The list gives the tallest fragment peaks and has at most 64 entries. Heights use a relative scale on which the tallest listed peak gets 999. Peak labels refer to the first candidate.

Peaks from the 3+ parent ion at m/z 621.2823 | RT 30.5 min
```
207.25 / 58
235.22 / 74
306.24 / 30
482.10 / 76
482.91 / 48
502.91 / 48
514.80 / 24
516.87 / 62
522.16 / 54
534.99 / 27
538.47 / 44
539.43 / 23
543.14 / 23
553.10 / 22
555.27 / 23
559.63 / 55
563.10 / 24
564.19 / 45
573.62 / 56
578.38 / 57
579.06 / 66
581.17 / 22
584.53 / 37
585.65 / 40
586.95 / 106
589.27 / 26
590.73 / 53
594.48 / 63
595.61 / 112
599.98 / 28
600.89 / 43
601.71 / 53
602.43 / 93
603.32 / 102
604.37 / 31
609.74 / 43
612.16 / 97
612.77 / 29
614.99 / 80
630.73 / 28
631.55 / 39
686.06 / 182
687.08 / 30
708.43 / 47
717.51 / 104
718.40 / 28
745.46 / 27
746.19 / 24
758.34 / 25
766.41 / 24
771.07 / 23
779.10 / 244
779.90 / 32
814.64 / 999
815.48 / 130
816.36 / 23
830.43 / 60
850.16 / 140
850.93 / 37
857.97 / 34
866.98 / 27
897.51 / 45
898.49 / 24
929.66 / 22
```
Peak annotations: 602.43 y_5; 717.51 y_6; 830.43 y_7; 929.66 y_8; 686.06 y_12^2+; 779.10 y_13^2+; 814.64 y_14^2+; 850.16 y_15^2+; 235.22 b_2; 306.24 b_3; 207.25 a_2; 718.40 y_6 M+1
Potential peptides: {"YAAWGHSC(cam)VIDPWGDK": "high, 99%"}
Theoretical neutral mass: 1860.8254 Da | Intensity explained: 46% | Bond coverage: 8 of 15 | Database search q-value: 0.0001 | Order taken from the database: G5-C8, P12-K16

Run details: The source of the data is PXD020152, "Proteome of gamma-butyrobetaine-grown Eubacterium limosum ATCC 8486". Material from Eubacterium limosum was analysed. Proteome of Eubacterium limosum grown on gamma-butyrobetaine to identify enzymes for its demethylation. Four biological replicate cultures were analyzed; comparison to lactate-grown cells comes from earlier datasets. The sample: strain: ATCC 8486; genome: CP019962.1; material: cells; treatment: gamma-butyrobetaine as growth substrate; dose: 50 mM; medium: defined anaerobic low salt medium. Protease used: trypsin. Instrument | Orbitrap Fusion. Fragment tolerance: 0.5 m/z.